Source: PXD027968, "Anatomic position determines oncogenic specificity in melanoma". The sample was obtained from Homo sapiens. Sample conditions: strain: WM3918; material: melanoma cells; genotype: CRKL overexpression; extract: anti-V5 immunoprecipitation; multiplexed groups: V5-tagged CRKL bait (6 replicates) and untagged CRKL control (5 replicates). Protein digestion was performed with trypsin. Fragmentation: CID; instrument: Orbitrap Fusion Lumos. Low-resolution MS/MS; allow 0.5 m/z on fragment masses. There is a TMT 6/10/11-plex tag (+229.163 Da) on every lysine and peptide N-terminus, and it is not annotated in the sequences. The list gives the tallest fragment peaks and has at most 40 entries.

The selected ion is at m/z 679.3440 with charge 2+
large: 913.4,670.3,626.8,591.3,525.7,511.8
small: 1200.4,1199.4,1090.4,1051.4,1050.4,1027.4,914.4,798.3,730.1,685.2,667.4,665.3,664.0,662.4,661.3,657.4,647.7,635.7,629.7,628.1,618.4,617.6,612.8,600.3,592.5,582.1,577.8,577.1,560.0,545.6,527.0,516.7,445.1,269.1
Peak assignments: y4 at 445.1, y5 +D at 560.0, b4 at 628.1, b6 +GL at 798.3, b7 +D at 913.4, b8 +H at 1050.4, b8++ at 525.7, b9++ +M at 591.3, b10++ +A at 626.8, precursor-H2O++ at 670.3, b7 iso1 at 914.4, b8 iso1 at 1051.4
Suggested sequence: MGPLGLDHMAS
Assignment confidence: very strong, 99%
Molecular formula: C55[13C]4H97N14[15N]O17S2
Calculated monoisotopic mass: 1356.6733 Da
Error: +0.1 ppm
Backbone bonds with an ion: 6 of 10
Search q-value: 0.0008
Species: Homo sapiens
Precursor neutral mass: 1356.673 Da
Residues whose order the peaks leave open: M1-L4, G5-L6